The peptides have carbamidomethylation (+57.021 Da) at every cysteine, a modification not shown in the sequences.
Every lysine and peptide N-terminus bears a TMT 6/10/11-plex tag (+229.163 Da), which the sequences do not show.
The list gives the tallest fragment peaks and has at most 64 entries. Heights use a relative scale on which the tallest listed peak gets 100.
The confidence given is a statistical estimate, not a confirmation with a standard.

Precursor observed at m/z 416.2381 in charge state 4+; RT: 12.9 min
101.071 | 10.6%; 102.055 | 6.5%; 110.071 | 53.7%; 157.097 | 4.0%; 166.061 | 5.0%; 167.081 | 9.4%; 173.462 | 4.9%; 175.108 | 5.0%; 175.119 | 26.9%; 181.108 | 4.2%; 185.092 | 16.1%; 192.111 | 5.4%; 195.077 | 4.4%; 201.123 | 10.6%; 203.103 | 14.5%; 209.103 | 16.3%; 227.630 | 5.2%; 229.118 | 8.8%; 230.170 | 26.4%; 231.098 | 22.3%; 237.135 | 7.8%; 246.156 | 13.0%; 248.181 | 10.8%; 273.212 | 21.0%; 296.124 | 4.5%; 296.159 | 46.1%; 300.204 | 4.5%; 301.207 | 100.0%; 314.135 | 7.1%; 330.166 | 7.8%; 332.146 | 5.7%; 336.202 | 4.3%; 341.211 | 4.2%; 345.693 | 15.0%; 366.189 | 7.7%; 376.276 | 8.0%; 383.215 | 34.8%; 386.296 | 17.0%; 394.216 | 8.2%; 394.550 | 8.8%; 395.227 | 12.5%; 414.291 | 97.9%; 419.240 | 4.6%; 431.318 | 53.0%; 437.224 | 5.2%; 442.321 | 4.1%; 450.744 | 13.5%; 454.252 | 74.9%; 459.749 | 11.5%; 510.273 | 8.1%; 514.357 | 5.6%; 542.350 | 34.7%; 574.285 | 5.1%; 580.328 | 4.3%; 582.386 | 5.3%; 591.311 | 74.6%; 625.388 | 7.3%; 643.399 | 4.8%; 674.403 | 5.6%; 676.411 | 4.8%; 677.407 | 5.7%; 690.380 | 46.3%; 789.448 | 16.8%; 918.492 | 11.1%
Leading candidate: ALQTTEVVHAHAR (prob. 0.99)
PTMs: only the fixed ones | Monoisotopic mass: 1660.9212 Da | Intensity explained: 85% | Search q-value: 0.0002 | Measured neutral mass: 1660.923 Da
What each peak is:
- imm. Q, 101.07
- imm. E, 102.06
- imm. H, 110.07
- TT-CO internal, 175.11
- y1, 175.12
- HA-CO internal, 181.11
- TT-H2O internal, 185.09
- y3²⁺, 192.11
- EV-CO internal, 201.12
- TT internal, 203.10
- HA internal, 209.10
- y4²⁺, 227.63
- EV internal, 229.12
- tag ion, 230.17
- TE internal, 231.10
- VH internal, 237.14
- y2, 246.16
- a1, 273.21
- y5²⁺, 296.16
- b1, 301.21
- TTE-H2O internal, 314.14
- TEV internal, 330.17
- TTE internal, 332.15
- VVH internal, 336.20
- y6²⁺, 345.69
- y3-NH3, 366.19
- y3, 383.22
- a2, 386.30
- y7²⁺, 395.23
- b2, 414.29
- y4-NH3, 437.22
- y8-H2O²⁺, 450.74
- y4, 454.25
- y8²⁺, 459.75
- y9²⁺, 510.27
- a3, 514.36
- b3, 542.35
- y5-NH3, 574.29
- y5, 591.31
- b4-H2O, 625.39
- b4, 643.40
- y6, 690.38
- y7, 789.45
- y8, 918.49

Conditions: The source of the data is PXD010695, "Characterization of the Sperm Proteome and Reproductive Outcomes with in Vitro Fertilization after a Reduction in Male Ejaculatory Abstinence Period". organism=Homo sapiens. Recorded for this sample: material: sperm from semen; clinical group: normal. Digest: trypsin. Spectra were acquired by HCD fragmentation; the instrument was Orbitrap Fusion.